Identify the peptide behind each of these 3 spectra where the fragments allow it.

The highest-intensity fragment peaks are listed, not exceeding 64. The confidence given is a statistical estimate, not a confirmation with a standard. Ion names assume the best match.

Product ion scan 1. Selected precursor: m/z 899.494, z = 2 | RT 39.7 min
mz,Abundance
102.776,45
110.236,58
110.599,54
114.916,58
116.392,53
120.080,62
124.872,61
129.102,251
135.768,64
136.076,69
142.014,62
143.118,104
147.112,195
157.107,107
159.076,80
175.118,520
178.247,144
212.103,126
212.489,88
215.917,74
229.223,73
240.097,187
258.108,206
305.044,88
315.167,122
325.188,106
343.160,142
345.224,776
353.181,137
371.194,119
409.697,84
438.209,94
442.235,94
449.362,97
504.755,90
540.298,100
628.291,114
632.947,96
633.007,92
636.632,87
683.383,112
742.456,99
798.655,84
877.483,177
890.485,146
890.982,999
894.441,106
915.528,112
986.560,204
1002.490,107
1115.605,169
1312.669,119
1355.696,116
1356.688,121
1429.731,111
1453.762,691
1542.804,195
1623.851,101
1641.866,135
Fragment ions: {"157.107": "y1-H2O", "175.118": "y1", "240.097": "int(QE-H2O)", "258.108": "int(QE)", "345.224": "y3", "442.235": "b8 2+", "540.298": "b10-H2O 2+", "683.383": "b6", "890.485": "prec-H2O 2+", "890.982": "prec-NH3 2+", "915.528": "y9", "986.560": "y10", "1115.605": "y11", "1429.731": "y14", "1453.762": "b14", "1542.804": "y15", "1641.866": "y16"}
Putative peptide: RVIGQEEAITAVADAVR
Estimated confidence: firm, 99%
Also possible: none close
Intensity explained: 54%
Protein match: Chaperone protein ClpB (clpB, A0A2G9IGD8)
Protein positions: 567-583
Species: Prevotella intermedia

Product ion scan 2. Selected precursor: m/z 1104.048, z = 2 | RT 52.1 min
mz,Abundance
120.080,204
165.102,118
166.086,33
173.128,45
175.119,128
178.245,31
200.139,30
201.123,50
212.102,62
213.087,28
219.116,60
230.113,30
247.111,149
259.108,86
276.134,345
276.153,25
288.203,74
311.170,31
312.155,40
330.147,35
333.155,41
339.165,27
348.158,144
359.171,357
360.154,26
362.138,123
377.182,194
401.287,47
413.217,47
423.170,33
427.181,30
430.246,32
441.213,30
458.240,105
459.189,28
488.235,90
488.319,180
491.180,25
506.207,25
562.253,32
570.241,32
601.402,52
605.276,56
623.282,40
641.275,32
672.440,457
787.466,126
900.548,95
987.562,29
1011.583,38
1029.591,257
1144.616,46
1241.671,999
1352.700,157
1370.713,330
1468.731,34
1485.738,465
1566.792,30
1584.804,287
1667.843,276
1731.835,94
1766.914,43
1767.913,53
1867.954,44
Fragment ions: {"120.080": "immonium F", "173.128": "int(TV-CO)", "175.119": "y1", "201.123": "int(TV)", "212.102": "int(QT-H2O)", "213.087": "int(PD)", "219.116": "int(VM(ox)-CO)", "230.113": "int(QT)", "247.111": "int(VM(ox))", "259.108": "b2-NH3", "276.134": "b2", "288.203": "y2", "330.147": "int(TVM(ox)-H2O)", "348.158": "int(TVM(ox))", "359.171": "b3-H2O", "360.154": "b3-NH3", "362.138": "int(M(ox)VD)", "377.182": "b3", "401.287": "y3", "458.240": "b4-H2O", "488.319": "y4", "491.180": "int(M(ox)VDE)", "570.241": "int(PDEID)", "601.402": "y5", "605.276": "b5-H2O", "623.282": "b5", "641.275": "int(PDEIDA)", "672.440": "y6", "787.466": "y7", "900.548": "y8", "1011.583": "y9-H2O", "1029.591": "y9", "1144.616": "y10", "1241.671": "y11", "1352.700": "y12-H2O", "1370.713": "y12", "1485.738": "y13", "1566.792": "y14-H2O", "1584.804": "y14", "1667.843": "y15-CH4SO", "1731.835": "y15", "1766.914": "y16-CH4SO", "1767.913": "y16-CH4SO M+1", "1867.954": "y17-CH4SO"}
Putative peptide: FQTVM(ox)VDEPDEIDAISILR
Estimated confidence: tentative, 50%
Also possible: FQTVM(ox)VDEPDELDAISILR [tentative, 50%]

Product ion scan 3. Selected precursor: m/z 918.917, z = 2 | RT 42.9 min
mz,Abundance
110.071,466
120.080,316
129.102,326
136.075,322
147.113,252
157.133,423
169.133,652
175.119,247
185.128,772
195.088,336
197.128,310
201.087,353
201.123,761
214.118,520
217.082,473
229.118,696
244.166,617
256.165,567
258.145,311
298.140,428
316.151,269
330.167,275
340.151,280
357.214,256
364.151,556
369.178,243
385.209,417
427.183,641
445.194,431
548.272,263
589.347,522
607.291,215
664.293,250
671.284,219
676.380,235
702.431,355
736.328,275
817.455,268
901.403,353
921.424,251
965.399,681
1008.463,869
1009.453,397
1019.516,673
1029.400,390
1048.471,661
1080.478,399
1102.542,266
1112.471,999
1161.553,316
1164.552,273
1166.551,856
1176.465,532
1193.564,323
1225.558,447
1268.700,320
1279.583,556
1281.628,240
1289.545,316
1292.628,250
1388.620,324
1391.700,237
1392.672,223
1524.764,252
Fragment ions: {"120.080": "immonium F", "136.075": "immonium Y", "157.133": "a2", "175.119": "y1", "185.128": "b2", "256.165": "b3", "357.214": "a4", "364.151": "int(AEY)", "385.209": "b4", "548.272": "b5", "607.291": "y5-CH4SO", "671.284": "y5", "736.328": "y6-CH4SO", "965.399": "y8-CH4SO", "1029.400": "y8", "1112.471": "y9-CH4SO", "1176.465": "y9", "1225.558": "y10-CH4SO", "1289.545": "y10", "1388.620": "y11-CH4SO"}
Putative peptide: ALAEYLFNDETM(ox)M(ox)TR
Estimated confidence: good, 90%
Also possible: none close
Intensity explained: 32%
Protein match: Chaperone protein ClpB (clpB, A0A2G9IGD8)
Protein positions: 615-629
Species: Prevotella intermedia
Apparently also in the isolation window: HGPIALIDSDM(ox)PVVVIATHNSMYEK [z=3] - y1 147.113, b2 195.088, b6 589.347, b7 702.431, b8 817.455, b10 1019.516, y9 1080.478, b11 1166.551, y10 1193.564, y11 1292.628, y12 1391.700

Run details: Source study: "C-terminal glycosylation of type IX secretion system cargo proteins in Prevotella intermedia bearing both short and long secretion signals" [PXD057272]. The sample is from Prevotella intermedia ATCC 25611 = DSM 20706. The sample: strain: ATCC 25611; medium: brain-heart infusion and tryptic soy broth with hemin, vitamin K and cysteine; time: 24 h growth. The protease used was trypsin. The data come from Orbitrap Fusion Lumos.